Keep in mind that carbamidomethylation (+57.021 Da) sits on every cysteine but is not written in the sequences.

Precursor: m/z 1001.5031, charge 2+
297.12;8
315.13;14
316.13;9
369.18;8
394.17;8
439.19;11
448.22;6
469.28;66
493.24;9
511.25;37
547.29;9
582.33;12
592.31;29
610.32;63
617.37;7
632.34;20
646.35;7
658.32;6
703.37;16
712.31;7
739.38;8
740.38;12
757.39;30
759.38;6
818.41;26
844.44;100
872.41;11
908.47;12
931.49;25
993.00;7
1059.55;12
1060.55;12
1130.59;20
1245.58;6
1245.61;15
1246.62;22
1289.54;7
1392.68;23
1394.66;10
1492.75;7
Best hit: no reliable match
Observed mass: 2000.992 Da

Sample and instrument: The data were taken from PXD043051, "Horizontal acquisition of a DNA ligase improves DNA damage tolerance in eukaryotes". Sample source (organism): Adineta vaga. Conditions of this sample: material: whole animal soluble protein extract. The digest was prepared with trypsin. Recorded on timsTOF Pro.